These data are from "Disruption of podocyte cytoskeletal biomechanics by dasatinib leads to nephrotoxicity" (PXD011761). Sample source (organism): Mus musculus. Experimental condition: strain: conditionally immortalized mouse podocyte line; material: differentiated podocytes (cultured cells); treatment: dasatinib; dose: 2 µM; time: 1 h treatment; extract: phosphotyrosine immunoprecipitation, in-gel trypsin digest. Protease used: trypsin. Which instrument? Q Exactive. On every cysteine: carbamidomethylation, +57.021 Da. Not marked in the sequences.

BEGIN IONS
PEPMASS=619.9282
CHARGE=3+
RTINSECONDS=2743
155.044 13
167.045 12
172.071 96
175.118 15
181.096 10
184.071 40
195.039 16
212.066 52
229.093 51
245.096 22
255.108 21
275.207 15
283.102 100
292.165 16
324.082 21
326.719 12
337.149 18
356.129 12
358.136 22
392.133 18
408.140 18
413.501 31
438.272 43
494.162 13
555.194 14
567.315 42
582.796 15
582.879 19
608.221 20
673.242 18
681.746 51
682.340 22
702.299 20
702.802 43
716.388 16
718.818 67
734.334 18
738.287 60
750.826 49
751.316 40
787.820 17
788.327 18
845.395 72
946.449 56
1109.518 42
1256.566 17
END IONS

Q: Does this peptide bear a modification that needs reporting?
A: Yes. Present: oxidation on M5 and oxidation on M6.

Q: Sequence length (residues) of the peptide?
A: It contains 14 residues.

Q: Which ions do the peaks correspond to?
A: 275.207 -> y2 +KK; 438.272 -> y3 +Y; 567.315 -> y4 +E; 682.340 -> y5 +D; 845.395 -> y6 +Y; 946.449 -> y7 +T; 1109.518 -> y8 +Y; 1256.566 -> y9 +M(+15.99); 702.299 -> y10 2+ +M(+15.99); 750.826 -> y11 2+ +P; 229.093 -> b2 +NN; 358.136 -> b3 +E; 212.066 -> b2-NH3; 392.133 -> internal-PM(+15.99)M(+15.99); 408.140 -> internal-YDE; 555.194 -> internal-PM(+15.99)M(+15.99)Y

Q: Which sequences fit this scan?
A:
* NNEPM(+15.99)M(+15.99)YTYDEYKK (confidence 99%)

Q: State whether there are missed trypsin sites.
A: It contains 1, located after K13.

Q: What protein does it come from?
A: Collagen alpha-1(VIII) chain (Col8a1, Q00780), residues 681 to 694.